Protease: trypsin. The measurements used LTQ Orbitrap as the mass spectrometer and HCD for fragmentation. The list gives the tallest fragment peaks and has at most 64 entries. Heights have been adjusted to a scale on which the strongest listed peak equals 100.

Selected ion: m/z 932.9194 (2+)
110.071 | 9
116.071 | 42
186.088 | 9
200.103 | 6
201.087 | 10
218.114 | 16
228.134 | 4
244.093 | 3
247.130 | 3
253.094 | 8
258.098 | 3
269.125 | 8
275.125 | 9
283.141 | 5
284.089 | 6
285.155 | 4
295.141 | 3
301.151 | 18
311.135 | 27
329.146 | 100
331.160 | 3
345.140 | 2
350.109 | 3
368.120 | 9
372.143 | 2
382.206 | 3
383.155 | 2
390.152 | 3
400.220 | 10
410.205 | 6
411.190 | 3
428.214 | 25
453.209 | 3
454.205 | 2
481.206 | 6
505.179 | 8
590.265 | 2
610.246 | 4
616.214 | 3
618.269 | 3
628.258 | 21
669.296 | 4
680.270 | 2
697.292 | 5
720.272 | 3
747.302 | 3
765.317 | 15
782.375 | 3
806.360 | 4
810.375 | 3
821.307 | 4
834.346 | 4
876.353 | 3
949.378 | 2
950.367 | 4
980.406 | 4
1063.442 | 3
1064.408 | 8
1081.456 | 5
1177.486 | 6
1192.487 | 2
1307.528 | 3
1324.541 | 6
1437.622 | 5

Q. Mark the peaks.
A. 628.258 (y5), 765.317 (y6), 980.406 (y8), 1081.456 (y9), 1324.541 (y11), 1437.622 (y12), 201.087 (b2), 329.146 (b3), 428.214 (b4), 610.246 (y5-H2O), 747.302 (y6-H2O), 876.353 (y7-NH3), 1063.442 (y9-H2O), 1192.487 (y10-H2O), 311.135 (b3-H2O), 410.205 (b4-H2O), 411.190 (b4-NH3), 116.071 (a1), 301.151 (a3), 400.220 (a4), 186.088 (int. GQ), 228.134 (int. QV), 244.093 (int. NE), 247.130 (int. HH-CO), 253.094 (int. HD), 275.125 (int. HH), 285.155 (int. GQV), 345.140 (int. NET), 368.120 (int. HDD), 390.152 (int. HHD), 454.205 (int. TSQH), 481.206 (int. HDDL), 505.179 (int. HHDD), 110.071 (Imm-H)

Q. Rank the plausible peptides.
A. (me2)-DGQVINETSQHHDDLE
Match confidence: 90%
Runners-up: nothing close

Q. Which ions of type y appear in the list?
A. y5, y6, y8, y9, y11 and y12.

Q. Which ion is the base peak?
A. You are looking at b3 at m/z 329.146, which corresponds to the first 3 residues (DGQ), charge 1+.